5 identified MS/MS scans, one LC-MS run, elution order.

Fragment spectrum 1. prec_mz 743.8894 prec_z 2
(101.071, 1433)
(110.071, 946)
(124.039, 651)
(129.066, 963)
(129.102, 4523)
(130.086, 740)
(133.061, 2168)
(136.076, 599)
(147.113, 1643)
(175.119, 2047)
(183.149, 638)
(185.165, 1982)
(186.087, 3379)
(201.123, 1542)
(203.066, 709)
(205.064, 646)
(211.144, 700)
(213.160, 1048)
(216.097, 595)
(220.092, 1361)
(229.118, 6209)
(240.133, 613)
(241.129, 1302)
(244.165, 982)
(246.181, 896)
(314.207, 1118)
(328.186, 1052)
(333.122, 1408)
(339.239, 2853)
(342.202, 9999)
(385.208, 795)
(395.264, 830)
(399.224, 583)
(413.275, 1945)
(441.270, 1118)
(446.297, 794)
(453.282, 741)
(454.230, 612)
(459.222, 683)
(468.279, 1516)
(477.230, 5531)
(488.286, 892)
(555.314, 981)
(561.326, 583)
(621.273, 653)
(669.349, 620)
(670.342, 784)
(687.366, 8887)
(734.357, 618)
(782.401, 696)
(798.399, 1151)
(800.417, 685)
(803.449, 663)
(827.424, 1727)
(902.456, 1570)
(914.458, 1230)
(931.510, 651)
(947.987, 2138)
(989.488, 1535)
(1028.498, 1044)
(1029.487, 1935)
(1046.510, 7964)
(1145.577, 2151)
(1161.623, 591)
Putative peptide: LDLVGSSQPIKESN
Estimated probability: 99%
Competing matches: none
Backbone bonds with an ion: 9 of 13; From protein: Ubiquitin carboxyl-terminal hydrolase 24 (USP24, Q9UPU5); Protein's organism: Homo sapiens
Peak labels:
- b3, 342.20
- y6, 687.37
- y10, 1046.51
- b2, 229.12
- y4, 477.23
- int. PIK, 339.24
- y1, 133.06
- y11, 1145.58
- int. LV-CO, 185.17
- a4, 413.28
- y10-NH3, 1029.49
- y8, 902.46
- a2, 201.12
- y9, 989.49
- int. PIKE, 468.28
- immonium Q, 101.07
- y2, 220.09
- y7-NH3, 798.40
- a3, 314.21
- b4, 441.27
- int. DLV, 328.19
- int. LV, 213.16
- y10-H2O, 1028.50
- int. PIKES, 555.31
- int. DLVG, 385.21
- y6-NH3, 670.34
- y2-NH3, 203.07
- int. PI, 211.14
- b8-H2O, 782.40
- b8, 800.42
- y4-H2O, 459.22
- int. PI-CO, 183.15
- y6-H2O, 669.35
- int. SQ, 216.10

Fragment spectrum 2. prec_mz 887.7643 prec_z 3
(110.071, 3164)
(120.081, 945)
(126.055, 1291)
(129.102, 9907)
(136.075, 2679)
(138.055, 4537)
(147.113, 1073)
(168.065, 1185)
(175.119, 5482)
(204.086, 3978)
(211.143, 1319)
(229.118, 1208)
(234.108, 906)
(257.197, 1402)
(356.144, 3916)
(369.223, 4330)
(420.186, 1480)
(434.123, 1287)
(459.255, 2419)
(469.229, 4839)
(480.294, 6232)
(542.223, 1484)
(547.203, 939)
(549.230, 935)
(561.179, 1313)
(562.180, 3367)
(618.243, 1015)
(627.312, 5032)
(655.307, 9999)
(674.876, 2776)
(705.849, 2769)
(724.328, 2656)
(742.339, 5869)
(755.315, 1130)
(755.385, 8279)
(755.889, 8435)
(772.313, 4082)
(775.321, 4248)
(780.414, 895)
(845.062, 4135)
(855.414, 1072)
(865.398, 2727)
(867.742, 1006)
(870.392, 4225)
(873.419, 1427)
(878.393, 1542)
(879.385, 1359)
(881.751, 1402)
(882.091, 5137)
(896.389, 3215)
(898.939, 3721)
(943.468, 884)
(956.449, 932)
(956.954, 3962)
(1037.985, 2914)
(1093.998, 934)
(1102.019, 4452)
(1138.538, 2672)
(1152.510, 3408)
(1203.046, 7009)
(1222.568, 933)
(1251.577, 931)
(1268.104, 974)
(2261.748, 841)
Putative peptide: KKSDQYDTADVPTYEEVTPYRR
Estimated probability: 90%
Competing matches: none
Backbone bonds with an ion: 9 of 21; From protein: MAGUK p55 subfamily member 7 (MPP7, Q5T2T1); Protein's organism: Homo sapiens
Peak labels:
- b2(2+), 129.10
- y12(2+) iso1, 755.89
- y12(2+), 755.39
- y20(2+), 1203.05
- y1, 175.12
- parent-NH3(3+), 882.09
- y18(2+), 1102.02
- y21(3+), 845.06
- y15(2+), 898.94
- b10, 1152.51
- y17(2+), 1037.99
- y11(2+), 705.85
- b7, 865.40
- immonium Y, 136.08
- b4, 459.26
- b2, 257.20
- parent-H2O(3+), 881.75
- y16(2+), 956.45
- b11, 1251.58

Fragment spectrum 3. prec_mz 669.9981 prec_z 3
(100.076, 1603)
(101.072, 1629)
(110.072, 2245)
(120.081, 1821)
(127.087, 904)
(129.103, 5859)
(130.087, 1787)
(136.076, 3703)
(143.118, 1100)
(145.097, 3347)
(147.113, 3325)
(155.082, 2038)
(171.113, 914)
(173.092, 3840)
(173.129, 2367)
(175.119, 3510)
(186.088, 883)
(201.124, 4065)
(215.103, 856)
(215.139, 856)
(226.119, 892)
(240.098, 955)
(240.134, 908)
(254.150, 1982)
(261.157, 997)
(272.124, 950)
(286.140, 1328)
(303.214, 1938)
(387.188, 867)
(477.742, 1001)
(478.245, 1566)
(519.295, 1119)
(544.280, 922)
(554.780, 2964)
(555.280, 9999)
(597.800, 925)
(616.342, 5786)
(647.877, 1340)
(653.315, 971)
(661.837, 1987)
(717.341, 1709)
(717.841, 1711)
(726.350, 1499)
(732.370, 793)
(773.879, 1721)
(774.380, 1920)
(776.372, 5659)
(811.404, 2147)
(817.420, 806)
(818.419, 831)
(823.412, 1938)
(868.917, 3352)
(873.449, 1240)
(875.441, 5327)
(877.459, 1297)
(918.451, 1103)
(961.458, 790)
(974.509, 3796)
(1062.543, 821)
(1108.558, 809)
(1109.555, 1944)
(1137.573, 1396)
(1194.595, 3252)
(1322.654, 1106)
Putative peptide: ATVDGLEQGYVVC[Carbamidomethyl]PSEKR
Estimated probability: 99%
Competing matches: none
Backbone bonds with an ion: 13 of 17; From protein: ATP-dependent RNA helicase DDX18 (DDX18, Q9NVP1); Protein's organism: Homo sapiens
Peak labels:
- y5, 616.34
- y6, 776.37
- y7, 875.44
- int. TV, 201.12
- b2, 173.09
- y8, 974.51
- immonium Y, 136.08
- y1, 175.12
- y15(2+), 868.92
- a2, 145.10
- y10, 1194.60
- int. TV-CO, 173.13
- y14(2+), 811.40
- b2-H2O, 155.08
- y11(2+), 661.84
- b3-H2O, 254.15
- y2, 303.21
- y13-NH3(2+), 774.38
- y12-NH3(2+), 717.84
- y12-H2O(2+), 717.34
- immonium Q, 101.07
- y12(2+), 726.35
- y9, 1137.57
- int. DGL, 286.14
- y11, 1322.65
- y16(2+), 918.45
- int. GL-CO, 143.12
- y11-NH3(2+), 653.32
- int. VDG, 272.12
- y10(2+), 597.80
- int. GL, 171.11
- int. QG, 186.09
- b4, 387.19
- int. VD, 215.10

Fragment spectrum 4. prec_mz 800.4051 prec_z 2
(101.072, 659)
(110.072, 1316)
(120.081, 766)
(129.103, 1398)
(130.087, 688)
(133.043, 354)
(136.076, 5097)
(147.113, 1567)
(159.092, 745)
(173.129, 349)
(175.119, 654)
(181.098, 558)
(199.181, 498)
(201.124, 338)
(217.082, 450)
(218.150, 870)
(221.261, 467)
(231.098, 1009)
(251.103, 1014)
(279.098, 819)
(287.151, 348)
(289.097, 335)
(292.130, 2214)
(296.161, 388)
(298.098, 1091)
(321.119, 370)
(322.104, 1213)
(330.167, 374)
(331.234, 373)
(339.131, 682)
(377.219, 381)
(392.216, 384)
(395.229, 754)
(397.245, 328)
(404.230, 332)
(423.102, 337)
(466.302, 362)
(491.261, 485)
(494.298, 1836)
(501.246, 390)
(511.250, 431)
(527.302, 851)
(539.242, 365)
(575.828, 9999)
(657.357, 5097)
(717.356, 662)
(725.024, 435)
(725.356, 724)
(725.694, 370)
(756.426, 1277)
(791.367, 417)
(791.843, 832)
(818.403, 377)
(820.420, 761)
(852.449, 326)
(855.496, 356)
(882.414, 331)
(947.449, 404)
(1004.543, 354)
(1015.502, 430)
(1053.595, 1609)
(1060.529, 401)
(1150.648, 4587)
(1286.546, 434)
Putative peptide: [Carbamyl]-N[Deamidated]YQPPTVVPGGDLAK
Estimated probability: 95%
Competing matches: none
Backbone bonds with an ion: 9 of 14
Peak labels:
- y12(2+), 575.83
- immonium Y, 136.08
- y7, 657.36
- y12, 1150.65
- int. YQ, 292.13
- int. PPTVV, 494.30
- y11, 1053.60
- y1, 147.11
- y1-H2O, 129.10
- y8, 756.43
- b2, 322.10
- y2, 218.15
- y11(2+), 527.30
- int. PPTV, 395.23
- y1-NH3, 130.09
- immonium Q, 101.07
- int. PGGDLA, 511.25
- int. PPT, 296.16
- y3, 331.23
- y9, 855.50
- y2-NH3, 201.12
- int. PTVV, 397.25

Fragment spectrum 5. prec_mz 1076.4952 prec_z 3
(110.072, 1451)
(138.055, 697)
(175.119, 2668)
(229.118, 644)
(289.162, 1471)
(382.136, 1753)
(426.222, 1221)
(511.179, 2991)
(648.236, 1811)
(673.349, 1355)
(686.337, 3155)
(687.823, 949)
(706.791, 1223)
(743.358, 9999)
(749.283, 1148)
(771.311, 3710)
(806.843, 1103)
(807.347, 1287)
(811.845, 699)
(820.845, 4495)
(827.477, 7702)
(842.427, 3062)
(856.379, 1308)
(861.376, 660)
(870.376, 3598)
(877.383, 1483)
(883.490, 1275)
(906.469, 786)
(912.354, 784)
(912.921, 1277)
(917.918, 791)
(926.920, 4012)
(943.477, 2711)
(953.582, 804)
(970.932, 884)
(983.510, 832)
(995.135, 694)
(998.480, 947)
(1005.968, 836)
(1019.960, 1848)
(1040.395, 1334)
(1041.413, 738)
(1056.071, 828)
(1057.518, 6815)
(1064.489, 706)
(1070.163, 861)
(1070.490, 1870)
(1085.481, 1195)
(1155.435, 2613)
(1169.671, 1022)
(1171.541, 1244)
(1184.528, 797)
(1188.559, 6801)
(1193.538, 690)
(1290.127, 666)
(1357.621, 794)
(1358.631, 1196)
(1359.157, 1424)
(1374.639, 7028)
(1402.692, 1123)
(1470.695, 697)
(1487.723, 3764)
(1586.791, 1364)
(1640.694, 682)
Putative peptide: DEHEHTYQDKEEVVLWMNTVGPYHNR with an M+1 precursor
Estimated probability: 90%
Competing matches: none
Backbone bonds with an ion: 20 of 25; From protein: Transmembrane 9 superfamily member 3 (TM9SF3, Q9HD45); Protein's organism: Homo sapiens
Peak labels:
- y6, 743.36
- y11, 1374.64
- y9, 1057.52
- y10, 1188.56
- b13(2+), 820.85
- b15(2+), 926.92
- y12, 1487.72
- b12(2+), 771.31
- b14(2+), 870.38
- y5, 686.34
- y7, 842.43
- b4, 511.18
- y8, 943.48
- y1, 175.12
- b9, 1155.44
- parent-NH3(3+), 1070.49
- b16(2+), 1019.96
- b5, 648.24
- b3, 382.14
- y2, 289.16
- immonium H, 110.07
- y13, 1586.79
- y10-NH3, 1171.54
- b11(2+), 706.79
- y3, 426.22
- y11-NH3 iso1, 1358.63
- b17(2+), 1085.48
- b6, 749.28
- y11(2+), 687.82
- parent-H2O(3+), 1070.16
- y11-NH3, 1357.62
- b15-H2O(2+), 917.92
- b7, 912.35
- b13-H2O(2+), 811.85
- y12-NH3, 1470.70
- b13, 1640.69
- y21(2+), 1290.13
- b14-H2O(2+), 861.38
- int. EV, 229.12

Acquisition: The specimen is from Homo sapiens. Recorded for this sample: material: bladder tissue; method: LC-MS/MS, Q Exactive HF. The experiment used HCD for fragmentation.